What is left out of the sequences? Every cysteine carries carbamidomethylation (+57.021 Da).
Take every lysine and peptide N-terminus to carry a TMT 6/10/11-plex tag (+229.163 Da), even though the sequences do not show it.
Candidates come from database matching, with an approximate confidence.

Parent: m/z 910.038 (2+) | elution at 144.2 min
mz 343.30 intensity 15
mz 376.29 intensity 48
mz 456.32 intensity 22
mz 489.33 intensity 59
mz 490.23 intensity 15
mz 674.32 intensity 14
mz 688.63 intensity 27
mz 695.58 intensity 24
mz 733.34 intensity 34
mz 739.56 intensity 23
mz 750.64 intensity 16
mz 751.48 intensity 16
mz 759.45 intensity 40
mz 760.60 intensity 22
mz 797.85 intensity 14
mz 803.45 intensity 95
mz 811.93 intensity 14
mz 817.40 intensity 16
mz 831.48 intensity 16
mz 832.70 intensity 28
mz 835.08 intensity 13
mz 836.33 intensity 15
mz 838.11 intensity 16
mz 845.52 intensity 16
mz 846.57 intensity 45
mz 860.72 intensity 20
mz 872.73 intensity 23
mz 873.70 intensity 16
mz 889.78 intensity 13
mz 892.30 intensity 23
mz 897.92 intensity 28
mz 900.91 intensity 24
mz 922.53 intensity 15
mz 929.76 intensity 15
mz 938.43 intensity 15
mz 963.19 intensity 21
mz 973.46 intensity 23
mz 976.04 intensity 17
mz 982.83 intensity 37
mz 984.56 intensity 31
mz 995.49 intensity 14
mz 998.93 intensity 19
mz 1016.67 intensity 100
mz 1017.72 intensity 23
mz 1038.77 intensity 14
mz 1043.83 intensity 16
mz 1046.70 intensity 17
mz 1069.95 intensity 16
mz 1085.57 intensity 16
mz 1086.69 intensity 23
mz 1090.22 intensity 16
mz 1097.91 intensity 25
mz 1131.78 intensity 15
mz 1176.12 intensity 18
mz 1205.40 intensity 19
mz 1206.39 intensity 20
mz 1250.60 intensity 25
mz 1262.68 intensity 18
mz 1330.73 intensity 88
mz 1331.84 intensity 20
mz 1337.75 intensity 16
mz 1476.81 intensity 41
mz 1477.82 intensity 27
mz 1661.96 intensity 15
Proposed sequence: ILTMDGLIEDIK - 0.99
PTMs: only the fixed ones | Chemical formula: C76[13C]8H145N15[15N]2O24S | Calculated mass: 1818.0578 Da | Intensity explained: 46% | Backbone bonds with an ion: 9 of 11 | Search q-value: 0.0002 | Residues the ladder does not order: G6-L7, E9-D10
Annotated peaks:
mz 343.30 intensity 15 <b1>
mz 376.29 intensity 48 <y1>
mz 456.32 intensity 22 <b2>
mz 489.33 intensity 59 <y2>
mz 490.23 intensity 15 <y2 M+1>
mz 674.32 intensity 14 <?>
mz 688.63 intensity 27 <?>
mz 695.58 intensity 24 <?>
mz 733.34 intensity 34 <y4>
mz 739.56 intensity 23 <?>
mz 750.64 intensity 16 <?>
mz 751.48 intensity 16 <?>
mz 759.45 intensity 40 <?>
mz 760.60 intensity 22 <?>
mz 797.85 intensity 14 <?>
mz 803.45 intensity 95 <b5>
mz 811.93 intensity 14 <?>
mz 817.40 intensity 16 <?>
mz 831.48 intensity 16 <?>
mz 832.70 intensity 28 <?>
mz 835.08 intensity 13 <?>
mz 836.33 intensity 15 <?>
mz 838.11 intensity 16 <?>
mz 845.52 intensity 16 <?>
mz 846.57 intensity 45 <y5>
mz 860.72 intensity 20 <?>
mz 872.73 intensity 23 <?>
mz 873.70 intensity 16 <?>
mz 889.78 intensity 13 <?>
mz 892.30 intensity 23 <?>
mz 897.92 intensity 28 <?>
mz 900.91 intensity 24 <precursor-H2O^2>
mz 922.53 intensity 15 <?>
mz 929.76 intensity 15 <?>
mz 938.43 intensity 15 <?>
mz 963.19 intensity 21 <?>
mz 973.46 intensity 23 <b7>
mz 976.04 intensity 17 <?>
mz 982.83 intensity 37 <?>
mz 984.56 intensity 31 <?>
mz 995.49 intensity 14 <?>
mz 998.93 intensity 19 <?>
mz 1016.67 intensity 100 <y7>
mz 1017.72 intensity 23 <y7 M+1>
mz 1038.77 intensity 14 <?>
mz 1043.83 intensity 16 <?>
mz 1046.70 intensity 17 <?>
mz 1069.95 intensity 16 <?>
mz 1085.57 intensity 16 <?>
mz 1086.69 intensity 23 <b8>
mz 1090.22 intensity 16 <?>
mz 1097.91 intensity 25 <?>
mz 1131.78 intensity 15 <y8>
mz 1176.12 intensity 18 <?>
mz 1205.40 intensity 19 <?>
mz 1206.39 intensity 20 <?>
mz 1250.60 intensity 25 <?>
mz 1262.68 intensity 18 <y9>
mz 1330.73 intensity 88 <b10>
mz 1331.84 intensity 20 <b10 M+1>
mz 1337.75 intensity 16 <?>
mz 1476.81 intensity 41 <y11>
mz 1477.82 intensity 27 <y11 M+1>
mz 1661.96 intensity 15 <?>

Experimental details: The biological source of the sample is Homo sapiens. Digestion enzyme: trypsin. The measurements used Orbitrap Fusion as the mass spectrometer and CID for fragmentation. Expect fragment mass errors of up to 0.5 m/z.